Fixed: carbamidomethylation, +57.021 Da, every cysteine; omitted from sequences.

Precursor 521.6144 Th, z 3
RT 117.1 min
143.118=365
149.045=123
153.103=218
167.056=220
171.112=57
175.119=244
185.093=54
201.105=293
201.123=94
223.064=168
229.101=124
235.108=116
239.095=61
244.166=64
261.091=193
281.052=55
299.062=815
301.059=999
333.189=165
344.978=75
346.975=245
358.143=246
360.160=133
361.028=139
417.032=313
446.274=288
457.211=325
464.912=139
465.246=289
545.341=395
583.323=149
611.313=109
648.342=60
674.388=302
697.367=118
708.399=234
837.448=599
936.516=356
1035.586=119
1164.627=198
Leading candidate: GLPMEVVYEELKR
Chance of being right: 0.99
PTMs: none | Calculated monoisotopic mass: 1561.8174 Da | Error: +2.5 ppm | Backbone bonds with an ion: 9 of 12 | From protein: Integral HD domain-containing protein (B9G79_07115, A0A1Z3N7E1) | Residues: 164-176 | Taxon: Bdellovibrio bacteriovorus | Precursor neutral mass: 1561.821 Da | Order not shown by the fragments: G1-L2, E10-K12
Labelled peaks:
- 143.118: a2
- 153.103: b2-H2O
- 171.112: b2
- 175.119: y1
- 358.143: internal-PME
- 360.160: internal-MEV
- 457.211: internal-PMEV
- 464.912: y11+++
- 545.341: y4
- 648.342: y10++
- 674.388: y5
- 837.448: y6
- 936.516: y7
- 1035.586: y8
- 1164.627: y9

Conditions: Sample details: organism: Bdellovibrio bacteriovorus; material: cells; extract: whole cell extract; method: Q Exactive, HCD, 120 min gradient. The proteins had been digested by trypsin. Fragmentation was done with HCD.